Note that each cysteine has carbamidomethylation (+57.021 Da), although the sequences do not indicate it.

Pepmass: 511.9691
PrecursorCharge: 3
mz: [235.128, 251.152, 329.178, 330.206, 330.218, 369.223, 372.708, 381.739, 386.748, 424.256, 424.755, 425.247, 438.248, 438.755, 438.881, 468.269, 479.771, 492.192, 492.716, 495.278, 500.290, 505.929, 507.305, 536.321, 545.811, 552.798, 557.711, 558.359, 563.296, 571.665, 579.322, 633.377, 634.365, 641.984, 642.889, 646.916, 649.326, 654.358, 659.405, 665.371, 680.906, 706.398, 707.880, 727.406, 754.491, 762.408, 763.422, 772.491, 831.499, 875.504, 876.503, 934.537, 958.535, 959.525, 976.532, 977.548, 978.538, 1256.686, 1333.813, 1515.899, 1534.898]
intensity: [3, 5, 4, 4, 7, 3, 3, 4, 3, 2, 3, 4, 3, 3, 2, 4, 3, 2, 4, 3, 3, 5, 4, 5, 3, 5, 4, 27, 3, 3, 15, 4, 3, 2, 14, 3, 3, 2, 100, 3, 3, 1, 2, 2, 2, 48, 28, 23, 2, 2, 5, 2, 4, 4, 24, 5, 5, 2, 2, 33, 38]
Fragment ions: 558.36 = y5 | 659.41 = y6 | 330.21 = y6^2+ | 772.49 = y7 | 386.75 = y7^2+ | 251.15 = b2 | 762.41 = b6 | 875.50 = b7 | 438.25 = b7^2+ | 976.53 = b8 | 754.49 = y7-18 | 633.38 = y11-18^2+ | 372.71 = b6-18^2+ | 958.54 = b8-18 | 959.53 = b8-17 | 479.77 = b8-18^2+ | 536.32 = b9-18^2+ | 1256.69 = b11-18
Proposed peptide: IHPVDK(lac)LTIQGLK - 40%
Neutral mass: 1532.885 Da

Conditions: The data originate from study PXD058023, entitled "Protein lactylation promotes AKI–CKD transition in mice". The sample derives from Mus musculus. Sample conditions: material: kidney. For digestion, trypsin was used. Data acquired on timsTOF Pro. Fragment m/z values are singly charged equivalents where a charge could be assigned, and as recorded otherwise.